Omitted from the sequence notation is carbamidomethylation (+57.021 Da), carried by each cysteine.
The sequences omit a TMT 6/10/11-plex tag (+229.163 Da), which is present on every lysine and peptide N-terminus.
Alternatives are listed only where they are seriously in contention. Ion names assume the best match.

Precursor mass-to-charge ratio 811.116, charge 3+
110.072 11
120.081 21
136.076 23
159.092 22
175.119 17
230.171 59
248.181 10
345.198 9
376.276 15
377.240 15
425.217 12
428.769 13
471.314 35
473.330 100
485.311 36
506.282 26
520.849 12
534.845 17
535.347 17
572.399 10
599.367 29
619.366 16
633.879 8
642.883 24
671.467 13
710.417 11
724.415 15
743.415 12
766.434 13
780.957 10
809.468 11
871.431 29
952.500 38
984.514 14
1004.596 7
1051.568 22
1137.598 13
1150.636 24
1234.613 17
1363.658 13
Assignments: 230.171 [whole tag], 485.311 [b5^2], 871.431 [y7], 599.367 [b7^2], 642.883 [b8^2], 136.076 [Imm-Y], 120.081 [Imm-F], 175.119 [y1], 535.347 [b6^2 M+1], 534.845 [b6^2], 1234.613 [y10], 724.415 [b9^2], 984.514 [y8], 428.769 [b4^2], 1363.658 [y11], 425.217 [y3], 809.468 [b11^2], 780.957 [b10^2], 345.198 [b1], 633.879 [b8-H2O^2]
Peptide: DKGPIVESYIGFIESYR [high]
Molecular formula: C107[13C]8H177N23[15N]2O32 | Share of listed intensity explained: 48% | Bonds covered: 11 of 16 | Order not fixed by the main ion series: K2-P4, F12-E14, S15-Y16
Probable second peptide in the scan: FELFADVVPK (2+), giving 376.276 [y1], 473.330 [y2], 506.282 [b2], 572.399 [y3], 619.366 [b3], 671.467 [y4], 766.434 [b4], 952.500 [b6], 1004.596 [y7], 1051.568 [b7], 1150.636 [b8]

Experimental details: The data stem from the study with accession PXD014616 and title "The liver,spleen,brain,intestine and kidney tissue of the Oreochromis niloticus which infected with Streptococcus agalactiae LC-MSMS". This sample is of Oreochromis niloticus niloticus origin. The sample: fraction: 5. Peptides were generated by digestion with trypsin. Fragmentation: HCD; instrument: Q Exactive.